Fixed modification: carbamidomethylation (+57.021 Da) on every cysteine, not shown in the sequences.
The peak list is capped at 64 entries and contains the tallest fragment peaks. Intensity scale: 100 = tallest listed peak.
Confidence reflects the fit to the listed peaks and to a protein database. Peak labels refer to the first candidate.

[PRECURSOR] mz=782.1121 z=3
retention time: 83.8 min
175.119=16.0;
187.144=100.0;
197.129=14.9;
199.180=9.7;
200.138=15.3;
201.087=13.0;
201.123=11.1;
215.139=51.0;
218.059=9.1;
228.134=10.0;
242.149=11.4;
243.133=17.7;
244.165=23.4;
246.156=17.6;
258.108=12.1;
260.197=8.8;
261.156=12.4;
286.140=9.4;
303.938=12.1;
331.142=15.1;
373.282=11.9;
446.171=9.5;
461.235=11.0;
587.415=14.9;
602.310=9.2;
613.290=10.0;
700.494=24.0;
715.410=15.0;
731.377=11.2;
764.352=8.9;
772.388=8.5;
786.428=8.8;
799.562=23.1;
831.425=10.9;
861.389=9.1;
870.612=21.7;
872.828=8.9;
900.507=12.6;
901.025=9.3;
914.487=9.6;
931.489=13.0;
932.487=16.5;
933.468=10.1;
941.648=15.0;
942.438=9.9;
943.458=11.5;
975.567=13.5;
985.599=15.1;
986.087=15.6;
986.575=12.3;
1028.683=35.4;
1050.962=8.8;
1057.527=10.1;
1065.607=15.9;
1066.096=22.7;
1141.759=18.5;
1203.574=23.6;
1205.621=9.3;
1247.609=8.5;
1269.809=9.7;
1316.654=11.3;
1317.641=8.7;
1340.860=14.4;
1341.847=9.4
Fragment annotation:
260.197 → y2
373.282 → y3
187.144 → y3++
587.415 → y5
700.494 → y6
799.562 → y7
870.612 → y8
941.648 → y9
1028.683 → y10
1141.759 → y11
1269.809 → y12
1340.860 → y13
985.599 → y19++
1065.607 → y20++
215.139 → b2
1203.574 → b11
1316.654 → b12
197.129 → b2-H2O
200.138 → int. KA
201.123 → int. LS
218.059 → int. CG
242.149 → int. QL
286.140 → int. GLD
331.142 → int. LCG
446.171 → int. CGLD
Best hit: TLCGLDESKAQLSAAVLTLLIK
Estimated confidence: 99%
Mods: only the fixed ones; Elemental formula: C103H182N26O33S; Monoisotopic mass: 2343.3083 Da; Error: +2.6 ppm; Explained intensity: 52%; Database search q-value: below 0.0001; Protein match: Lon protease homolog, mitochondrial (Lonp1, Q8CGK3); Protein positions: 669-690; Precursor neutral mass: 2343.314 Da

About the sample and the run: The sample comes from Mus musculus. The peptides result from digestion with trypsin. MS instrument: Q Exactive HF | fragmentation: HCD.